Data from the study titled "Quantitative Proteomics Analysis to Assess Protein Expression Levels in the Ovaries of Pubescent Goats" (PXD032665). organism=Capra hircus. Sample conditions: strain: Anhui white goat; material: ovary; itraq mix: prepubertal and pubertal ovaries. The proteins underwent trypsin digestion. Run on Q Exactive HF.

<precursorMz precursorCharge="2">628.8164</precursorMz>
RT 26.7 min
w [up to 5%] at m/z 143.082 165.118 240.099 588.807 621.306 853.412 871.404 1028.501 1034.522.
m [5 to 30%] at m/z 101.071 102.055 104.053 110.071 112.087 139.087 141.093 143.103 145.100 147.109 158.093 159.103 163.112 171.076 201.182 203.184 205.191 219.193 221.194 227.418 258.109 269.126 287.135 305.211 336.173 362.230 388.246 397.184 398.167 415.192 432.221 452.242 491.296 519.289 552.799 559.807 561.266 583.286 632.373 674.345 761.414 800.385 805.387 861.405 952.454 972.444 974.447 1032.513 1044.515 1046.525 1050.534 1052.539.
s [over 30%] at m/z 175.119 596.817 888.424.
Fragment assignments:
175.119  y1
432.221  y3
561.266  y4
674.345  y5
805.387  y6
452.242  b1
583.286  b2
158.093  y1-17
287.135  y2-17
415.192  y3-17
519.289  b2-64
632.373  b3-64
761.414  b4-64
596.817  parent-64^2+
101.071  imm. Q
102.055  imm. E
104.053  imm. M
112.087  imm. R-17
305.211  cleaved tag
Hits:
  (itraq8)-M(ox)MLEQER (99%)
Modifications: an iTRAQ 8-plex tag on the N-terminus and oxidation on M1
Monoisotopic mass: 1255.6207 Da
Cleavages seen: 5 of 6
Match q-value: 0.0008
Order not fixed by the main ion series: Q5-E6